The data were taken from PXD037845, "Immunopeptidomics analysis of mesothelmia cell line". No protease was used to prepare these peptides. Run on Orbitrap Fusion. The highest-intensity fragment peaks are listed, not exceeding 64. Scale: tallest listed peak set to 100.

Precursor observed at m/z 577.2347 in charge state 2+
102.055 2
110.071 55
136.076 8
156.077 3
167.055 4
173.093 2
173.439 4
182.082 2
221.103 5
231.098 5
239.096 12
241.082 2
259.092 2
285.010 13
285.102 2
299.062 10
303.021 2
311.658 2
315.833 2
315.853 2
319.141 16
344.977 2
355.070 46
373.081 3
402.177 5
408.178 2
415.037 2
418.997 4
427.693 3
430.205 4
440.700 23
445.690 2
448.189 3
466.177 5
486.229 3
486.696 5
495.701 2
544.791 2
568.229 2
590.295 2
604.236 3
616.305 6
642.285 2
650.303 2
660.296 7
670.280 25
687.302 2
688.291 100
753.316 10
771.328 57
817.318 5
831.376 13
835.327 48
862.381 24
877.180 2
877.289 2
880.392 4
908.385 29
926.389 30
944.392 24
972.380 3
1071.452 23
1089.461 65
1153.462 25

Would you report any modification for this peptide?
Yes. The peptide carries the following: oxidation on M7.

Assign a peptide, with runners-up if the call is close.
1) EEARSDM(ox)HY, 0.99

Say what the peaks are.
102.055 (a1); 110.071 (imm H); 136.076 (imm Y); 182.082 (y1); 231.098 (a2); 241.082 (b2-H2O); 259.092 (b2); 319.141 (y2); 402.177 (y3-CH4SO); 430.205 (ARSD internal); 448.189 (y7²⁺); 466.177 (y3); 486.229 (b4); 486.696 (b8²⁺); 568.229 (p-H2O²⁺); 604.236 (y5-CH4SO); 660.296 (a6); 670.280 (b6-H2O); 688.291 (b6); 771.328 (b7-CH4SO); 817.318 (b7-H2O); 831.376 (y7-CH4SO); 835.327 (b7); 908.385 (b8-CH4SO); 944.392 (a8); 972.380 (b8); 1153.462 (p)

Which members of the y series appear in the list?
y1, y2, y3 and y7.

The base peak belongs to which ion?
m/z 688.291 is identified as b6, representing the first 6 residues (EEARSD), charge 1+.

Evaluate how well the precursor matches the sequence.
Computed m/z 577.2326, giving +3.7 ppm error.

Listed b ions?
b2, b4, b6, b7 and b8.